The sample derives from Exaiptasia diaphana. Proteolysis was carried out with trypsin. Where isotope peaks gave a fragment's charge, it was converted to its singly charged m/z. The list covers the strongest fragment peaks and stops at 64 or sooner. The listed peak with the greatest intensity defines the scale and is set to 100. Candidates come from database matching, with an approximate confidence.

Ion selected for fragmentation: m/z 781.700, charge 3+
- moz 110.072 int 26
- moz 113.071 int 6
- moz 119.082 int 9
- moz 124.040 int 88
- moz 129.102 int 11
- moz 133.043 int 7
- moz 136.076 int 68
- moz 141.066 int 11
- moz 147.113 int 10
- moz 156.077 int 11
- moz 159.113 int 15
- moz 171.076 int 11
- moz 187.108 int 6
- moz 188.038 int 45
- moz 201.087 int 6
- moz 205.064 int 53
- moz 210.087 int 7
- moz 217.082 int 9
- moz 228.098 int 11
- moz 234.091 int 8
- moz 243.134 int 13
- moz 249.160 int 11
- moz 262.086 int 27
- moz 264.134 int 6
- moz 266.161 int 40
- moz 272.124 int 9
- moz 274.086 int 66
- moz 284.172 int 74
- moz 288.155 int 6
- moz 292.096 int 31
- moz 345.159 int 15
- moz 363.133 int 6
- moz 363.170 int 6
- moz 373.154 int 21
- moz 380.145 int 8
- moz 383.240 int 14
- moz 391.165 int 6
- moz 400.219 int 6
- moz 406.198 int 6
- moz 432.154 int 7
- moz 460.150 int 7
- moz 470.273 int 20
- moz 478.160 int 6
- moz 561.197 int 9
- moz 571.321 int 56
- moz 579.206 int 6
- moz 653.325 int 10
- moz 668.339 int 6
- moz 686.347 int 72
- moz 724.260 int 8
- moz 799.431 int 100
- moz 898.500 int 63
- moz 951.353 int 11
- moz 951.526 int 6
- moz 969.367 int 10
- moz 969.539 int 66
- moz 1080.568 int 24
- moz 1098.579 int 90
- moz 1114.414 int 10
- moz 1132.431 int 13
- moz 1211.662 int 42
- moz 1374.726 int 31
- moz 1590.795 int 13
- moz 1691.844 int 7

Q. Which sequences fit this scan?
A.
1. GM[+15.9949]SVTC[+57.0215]TSEYIEAVIDTSVHK (prob. 0.99)

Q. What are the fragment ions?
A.
| m/z | ion |
|---|---|
| 110.072 | H immonium |
| 129.102 | y1-H2O |
| 133.043 | C(cam) immonium |
| 136.076 | Y immonium |
| 141.066 | b2-CH4SO |
| 147.113 | y1 |
| 159.113 | int. SV-CO |
| 187.108 | int. SV |
| 201.087 | int. EA |
| 205.064 | b2 |
| 217.082 | int. SE |
| 228.098 | b3-CH4SO |
| 234.091 | int. TC[+57.0215]-CO |
| 243.134 | int. IE |
| 262.086 | int. TC[+57.0215] |
| 266.161 | y2-H2O |
| 274.086 | b3-H2O |
| 284.172 | y2 |
| 288.155 | int. SVT |
| 292.096 | b3 |
| 363.133 | int. TC[+57.0215]T |
| 363.170 | a4 |
| 373.154 | b4-H2O |
| 380.145 | int. SEY |
| 383.240 | y3 |
| 391.165 | b4 |
| 400.219 | y7²⁺ |
| 406.198 | int. EYI |
| 470.273 | y4 |
| 478.160 | int. C[+57.0215]TSE |
| 571.321 | y5 |
| 668.339 | y6-H2O |
| 686.347 | y6 |
| 799.431 | y7 |
| 898.500 | y8 |
| 951.353 | b9-H2O |
| 951.526 | y9-H2O |
| 969.367 | b9 |
| 969.539 | y9 |
| 1080.568 | y10-H2O |
| 1098.579 | y10 |
| 1114.414 | b10-H2O |
| 1132.431 | b10 |
| 1211.662 | y11 |
| 1374.726 | y12 |
| 1590.795 | y14 |
| 1691.844 | y15 |